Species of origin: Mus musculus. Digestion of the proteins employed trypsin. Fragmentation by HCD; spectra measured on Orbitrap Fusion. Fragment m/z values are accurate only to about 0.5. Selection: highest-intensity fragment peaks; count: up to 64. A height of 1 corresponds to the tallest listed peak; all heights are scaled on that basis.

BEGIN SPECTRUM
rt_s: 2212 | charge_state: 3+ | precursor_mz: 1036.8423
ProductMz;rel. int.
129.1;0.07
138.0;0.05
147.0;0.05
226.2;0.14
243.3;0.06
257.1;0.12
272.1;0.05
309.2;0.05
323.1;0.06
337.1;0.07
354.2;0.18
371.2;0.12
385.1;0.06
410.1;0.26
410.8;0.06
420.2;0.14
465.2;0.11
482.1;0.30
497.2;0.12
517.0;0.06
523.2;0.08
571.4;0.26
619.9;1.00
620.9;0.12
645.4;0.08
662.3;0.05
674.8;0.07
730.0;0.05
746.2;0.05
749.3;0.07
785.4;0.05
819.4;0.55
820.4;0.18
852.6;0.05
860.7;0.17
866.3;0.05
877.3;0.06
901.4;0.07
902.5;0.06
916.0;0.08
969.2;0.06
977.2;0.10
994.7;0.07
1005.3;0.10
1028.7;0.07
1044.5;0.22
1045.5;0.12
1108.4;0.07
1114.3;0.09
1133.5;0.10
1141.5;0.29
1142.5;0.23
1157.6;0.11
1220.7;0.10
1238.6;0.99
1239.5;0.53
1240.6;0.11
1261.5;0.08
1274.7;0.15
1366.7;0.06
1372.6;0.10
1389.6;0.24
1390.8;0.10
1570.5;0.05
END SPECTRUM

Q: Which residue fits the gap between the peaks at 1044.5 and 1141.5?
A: For a gap of 97.0, the match is proline (P), with residue mass 97.1.

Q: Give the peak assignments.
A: {"y2": 272.1, "y4": 497.2, "y7": 819.4, "y7++": 410.1, "y9": 1044.5, "y10": 1141.5, "y10++": 571.4, "y11": 1238.6, "y11++": 619.9, "y12": 1366.7, "y15++": 860.7, "b7": 749.3, "b8": 877.3, "b9": 1005.3, "b10": 1133.5, "b11": 1261.5, "b12": 1389.6, "b12-NH3": 1372.6, "y7 13C": 820.4, "y9 13C": 1045.5, "y10 13C": 1142.5, "y11 13C": 1239.5}

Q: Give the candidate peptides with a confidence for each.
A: MTPSGFQQQQQQPQQQPPPQPPQPQPR - 0.99

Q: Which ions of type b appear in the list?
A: b7, b8, b9, b10, b11 and b12.

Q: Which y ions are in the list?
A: y2, y4, y7, y9, y10, y11, y12 and y15.

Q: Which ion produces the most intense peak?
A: That's y11++ at m/z 619.9, in other words the last 11 residues (PPPQPPQPQPR), charge 2+.

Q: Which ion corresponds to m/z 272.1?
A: m/z 272.1 is labelled y2, which refers to the last 2 residues (PR), charge 1+.